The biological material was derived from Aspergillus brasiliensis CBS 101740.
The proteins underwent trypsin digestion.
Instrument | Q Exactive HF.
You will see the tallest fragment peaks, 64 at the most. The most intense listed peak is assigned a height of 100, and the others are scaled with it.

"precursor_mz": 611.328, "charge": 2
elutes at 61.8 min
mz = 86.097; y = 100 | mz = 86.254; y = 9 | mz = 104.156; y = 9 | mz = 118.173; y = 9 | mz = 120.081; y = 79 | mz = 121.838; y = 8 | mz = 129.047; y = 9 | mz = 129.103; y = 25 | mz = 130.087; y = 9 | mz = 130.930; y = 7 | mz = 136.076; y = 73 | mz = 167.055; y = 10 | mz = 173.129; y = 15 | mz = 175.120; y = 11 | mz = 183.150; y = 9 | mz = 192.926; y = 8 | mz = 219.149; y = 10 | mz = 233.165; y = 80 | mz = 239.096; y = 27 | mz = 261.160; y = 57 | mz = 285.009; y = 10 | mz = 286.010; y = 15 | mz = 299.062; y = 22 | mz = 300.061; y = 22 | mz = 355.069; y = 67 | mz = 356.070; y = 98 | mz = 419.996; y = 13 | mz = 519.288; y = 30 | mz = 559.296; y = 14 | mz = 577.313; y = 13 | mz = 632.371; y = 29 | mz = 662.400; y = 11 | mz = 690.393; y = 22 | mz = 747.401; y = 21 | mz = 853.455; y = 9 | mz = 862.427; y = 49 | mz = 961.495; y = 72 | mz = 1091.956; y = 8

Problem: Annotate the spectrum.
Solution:
175.120 → y1+ +R
519.288 → y5+
632.371 → y6+ +L
747.401 → y7+ +D
862.427 → y8+ +D
961.495 → y9+ +V
261.160 → b2+ +LF
233.165 → a2+
86.097 → immonium L/I
120.081 → immonium F

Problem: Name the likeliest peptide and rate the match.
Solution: LFVDDLSTVGR
Posterior probability: 99%

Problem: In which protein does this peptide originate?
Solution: Bactericidal permeability-increasing protein (ASPBRDRAFT_136066, A0A1L9U708), residues 152 to 162.